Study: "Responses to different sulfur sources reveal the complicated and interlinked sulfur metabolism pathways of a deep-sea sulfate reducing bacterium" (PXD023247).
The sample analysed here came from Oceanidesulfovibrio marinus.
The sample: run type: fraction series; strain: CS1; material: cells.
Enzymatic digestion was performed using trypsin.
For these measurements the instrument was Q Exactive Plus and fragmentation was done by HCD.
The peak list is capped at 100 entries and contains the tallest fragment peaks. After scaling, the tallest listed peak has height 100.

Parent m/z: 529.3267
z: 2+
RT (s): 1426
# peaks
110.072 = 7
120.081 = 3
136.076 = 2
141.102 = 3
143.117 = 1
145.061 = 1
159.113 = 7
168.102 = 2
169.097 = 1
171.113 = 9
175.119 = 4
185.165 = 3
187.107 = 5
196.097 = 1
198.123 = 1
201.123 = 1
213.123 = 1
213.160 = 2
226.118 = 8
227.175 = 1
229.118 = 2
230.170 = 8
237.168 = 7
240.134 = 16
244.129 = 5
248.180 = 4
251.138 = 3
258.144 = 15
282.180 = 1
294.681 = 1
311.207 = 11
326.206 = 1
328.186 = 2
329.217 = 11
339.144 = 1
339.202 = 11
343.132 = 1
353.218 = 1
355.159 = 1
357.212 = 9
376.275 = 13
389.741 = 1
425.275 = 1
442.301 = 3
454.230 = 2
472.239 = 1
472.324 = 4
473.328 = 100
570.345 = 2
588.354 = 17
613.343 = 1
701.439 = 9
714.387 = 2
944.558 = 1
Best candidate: IGSVIDPK[TMT6plex] (prob. 99%)
Modified residues: a TMT 6/10/11-plex tag on K8
Theoretical neutral mass: 1056.6382 Da
Precursor mass error: +0.6 ppm
Bonds covered: 7 of 7
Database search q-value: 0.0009
Observed mass: 1056.639 Da
Peak annotations: 143.12 a2, 145.06 int. GS, 159.11 int. SV-CO, 169.10 int. SV-H2O, 171.11 b2, 185.17 int. VI-CO, 187.11 int. SV, 201.12 int. ID-CO, 213.16 int. VI, 226.12 int. GSV-H2O, 229.12 int. ID, 230.17 tag ion, 240.13 b3-H2O, 244.13 int. GSV, 258.14 b3, 328.19 int. VID, 329.22 a4, 339.20 b4-H2O, 357.21 b4, 376.28 y1, 473.33 y2, 570.35 y3-H2O, 588.35 y3, 701.44 y4, 944.56 y7